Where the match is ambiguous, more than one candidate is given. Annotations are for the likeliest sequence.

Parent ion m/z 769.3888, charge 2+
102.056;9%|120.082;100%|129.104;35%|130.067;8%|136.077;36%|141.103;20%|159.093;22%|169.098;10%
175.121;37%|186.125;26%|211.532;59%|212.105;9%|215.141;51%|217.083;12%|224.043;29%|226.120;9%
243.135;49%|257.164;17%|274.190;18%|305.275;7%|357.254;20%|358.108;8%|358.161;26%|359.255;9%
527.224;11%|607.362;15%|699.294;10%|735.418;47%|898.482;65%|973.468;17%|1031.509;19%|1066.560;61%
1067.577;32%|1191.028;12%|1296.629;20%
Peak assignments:
175.121	y1
274.190	y2
607.362	y5
735.418	y6
898.482	y7
1066.560	y9
243.135	b2
358.161	b3
257.164	y2-NH3
215.141	a2
141.103	internal-PA-CO
169.098	internal-PA
212.105	internal-NP
102.056	imm. E
136.077	imm. Y
Call: LEDNPAYQYAVVR, 99%
Calculated monoisotopic mass: 1536.7573 Da; Explained intensity: 50%; Bonds covered: 8 of 12; Cleavage: one end was not made by the enzyme; Residues the ladder does not order: L1-E2, P5-A6, Y9-V11

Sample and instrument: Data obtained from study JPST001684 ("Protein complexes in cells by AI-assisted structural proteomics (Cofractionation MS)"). This one is from Bacillus subtilis subsp. subtilis str. 168. The study maps protein–protein interactions in Bacillus subtilis by combining in-cell crosslinking MS, co-fractionation MS and AlphaFold-Multimer structure prediction. In this co-fractionation dataset, lysates of cells crosslinked in vivo with DSSO and of untreated cells (three replicates each) were separated by size exclusion chromatography and fractions analysed by label-free LC-MS/MS to compare co-elution profiles. The sample: strain: 168. The sample was digested using trypsin. Measurements were performed with Q Exactive as the instrument.